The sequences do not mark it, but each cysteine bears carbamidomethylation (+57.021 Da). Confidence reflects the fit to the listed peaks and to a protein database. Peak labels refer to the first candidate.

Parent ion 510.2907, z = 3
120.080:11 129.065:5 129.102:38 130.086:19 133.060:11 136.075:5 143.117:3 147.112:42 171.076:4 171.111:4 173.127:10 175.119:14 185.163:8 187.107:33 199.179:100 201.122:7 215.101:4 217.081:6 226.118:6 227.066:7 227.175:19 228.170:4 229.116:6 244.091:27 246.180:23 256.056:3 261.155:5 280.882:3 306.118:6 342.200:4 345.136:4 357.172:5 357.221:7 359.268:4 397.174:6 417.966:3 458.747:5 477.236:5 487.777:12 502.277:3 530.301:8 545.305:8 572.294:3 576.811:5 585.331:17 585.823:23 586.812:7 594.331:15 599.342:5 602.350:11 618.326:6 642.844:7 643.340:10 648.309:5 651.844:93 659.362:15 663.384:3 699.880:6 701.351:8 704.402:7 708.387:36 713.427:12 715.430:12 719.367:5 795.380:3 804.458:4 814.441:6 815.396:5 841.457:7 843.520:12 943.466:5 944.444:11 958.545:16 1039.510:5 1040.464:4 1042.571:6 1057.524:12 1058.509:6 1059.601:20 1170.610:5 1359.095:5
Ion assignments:
199.179	a2
651.844	y11++
147.112	y1
129.102	y1-H2O
708.387	y12++
244.091	DQ internal
246.180	y2
585.823	y10-NH3++
1059.601	y9
227.175	b2
130.086	y1-NH3
585.331	y5-NH3
958.545	y8
594.331	y10++
715.430	y6
843.520	y7
602.350	y5
643.340	y11-NH3++
530.301	y9++
201.122	ID-CO internal
642.844	y11-H2O++
217.081	TD internal
699.880	y12-NH3++
229.116	ID internal
1042.571	y9-NH3
814.441	b7
357.172	IDQ internal
1170.610	b10
345.136	DQT internal
228.170	y2-H2O
359.268	y3
342.200	b3
Possible peptides:
  LIDQTDKINEIVK (confidence 0.99)
PTMs: none; Calculated mass: 1527.8508 Da; Precursor mass error: -0.4 ppm; Explained intensity: 64%; Cleavages seen: 11 of 12; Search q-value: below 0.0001; Source protein: Acetoacetyl-CoA synthetase (sur-5, Q21166); Protein positions: 244-256; Organism: Caenorhabditis elegans

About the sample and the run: Organism: Caenorhabditis elegans. Experimental condition: material: embryos; treatment: heat stress (26 °C); extract: GFP-Trap immunoprecipitation. Cleaved with trypsin. Instrument: Orbitrap Exploris 480, HCD.